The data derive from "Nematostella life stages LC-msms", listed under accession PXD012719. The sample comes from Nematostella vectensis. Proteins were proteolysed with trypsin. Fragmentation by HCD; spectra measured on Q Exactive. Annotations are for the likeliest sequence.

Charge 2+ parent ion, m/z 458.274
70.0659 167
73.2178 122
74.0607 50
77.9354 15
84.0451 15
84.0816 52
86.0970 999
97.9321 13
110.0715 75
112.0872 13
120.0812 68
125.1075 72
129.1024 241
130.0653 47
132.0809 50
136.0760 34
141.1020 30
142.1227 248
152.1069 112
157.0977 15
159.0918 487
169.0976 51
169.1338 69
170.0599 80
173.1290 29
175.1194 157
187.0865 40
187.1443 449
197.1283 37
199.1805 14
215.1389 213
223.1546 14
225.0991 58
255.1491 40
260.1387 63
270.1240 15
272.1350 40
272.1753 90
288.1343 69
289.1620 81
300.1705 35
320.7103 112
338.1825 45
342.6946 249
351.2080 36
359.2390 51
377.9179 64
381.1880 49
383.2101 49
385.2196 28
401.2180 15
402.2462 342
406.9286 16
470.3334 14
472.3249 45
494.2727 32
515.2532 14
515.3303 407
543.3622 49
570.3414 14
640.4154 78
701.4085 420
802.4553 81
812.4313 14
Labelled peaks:
175.1194	y1 +R
289.1620	y2 +N
402.2462	y3 +L
515.3303	y4 +L
701.4085	y5 +W
351.2080	y5++
802.4553	y6 +T
215.1389	b2 +LT
401.2180	b3 +W
272.1350	y2-NH3
385.2196	y3-NH3
342.6946	y5-NH3++
197.1283	b2-H2O
383.2101	b3-H2O
187.1443	a2
260.1387	TW-CO internal
270.1240	TW-H2O internal
272.1753	WL-CO internal
288.1343	TW internal
300.1705	WL internal
74.0607	T immonium
86.0970	L/I immonium
112.0872	R-NH3 immonium
159.0918	W immonium
Shortlist:
* LTWLLNR	very strong
PTMs: none | Molecular formula: C43H70N12O10 | Share of listed intensity explained: 65% | Bond coverage: 6 of 6 | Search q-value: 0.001 | Termini: one end was not made by the enzyme